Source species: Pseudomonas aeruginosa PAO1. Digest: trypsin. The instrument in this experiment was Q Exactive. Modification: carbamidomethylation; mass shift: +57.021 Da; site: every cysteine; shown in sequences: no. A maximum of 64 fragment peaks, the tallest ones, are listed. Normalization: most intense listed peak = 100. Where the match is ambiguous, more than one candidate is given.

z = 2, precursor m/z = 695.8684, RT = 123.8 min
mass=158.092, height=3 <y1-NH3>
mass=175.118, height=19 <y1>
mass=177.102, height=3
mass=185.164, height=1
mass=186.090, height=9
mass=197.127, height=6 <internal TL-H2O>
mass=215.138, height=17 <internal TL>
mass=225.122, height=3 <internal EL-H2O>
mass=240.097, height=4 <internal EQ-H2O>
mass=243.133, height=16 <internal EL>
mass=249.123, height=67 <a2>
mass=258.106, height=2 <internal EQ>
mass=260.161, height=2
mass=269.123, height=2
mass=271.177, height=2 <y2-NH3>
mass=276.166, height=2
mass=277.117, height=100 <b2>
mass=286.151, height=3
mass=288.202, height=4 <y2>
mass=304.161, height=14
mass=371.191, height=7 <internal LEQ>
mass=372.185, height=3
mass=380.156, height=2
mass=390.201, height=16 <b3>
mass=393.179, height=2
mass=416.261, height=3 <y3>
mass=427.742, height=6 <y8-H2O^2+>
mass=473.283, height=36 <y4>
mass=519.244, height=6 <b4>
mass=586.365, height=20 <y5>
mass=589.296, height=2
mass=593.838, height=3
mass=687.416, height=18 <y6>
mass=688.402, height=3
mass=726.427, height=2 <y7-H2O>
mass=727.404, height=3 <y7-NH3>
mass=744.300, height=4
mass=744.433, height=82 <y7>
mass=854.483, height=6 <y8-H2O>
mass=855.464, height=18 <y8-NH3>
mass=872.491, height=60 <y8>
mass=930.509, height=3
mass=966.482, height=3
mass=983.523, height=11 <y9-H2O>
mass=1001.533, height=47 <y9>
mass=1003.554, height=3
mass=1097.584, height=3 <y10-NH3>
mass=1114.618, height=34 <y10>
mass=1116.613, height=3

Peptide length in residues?
12 residues.

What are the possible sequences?
FELEQGTLGQIR [firm]

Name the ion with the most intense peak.
The signal at m/z 277.117 corresponds to b2, namely the first 2 residues (FE), charge 1+.

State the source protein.
Probable glyceraldehyde-3-phosphate dehydrogenase (PA2323, Q9I1F5), residues 163 to 174.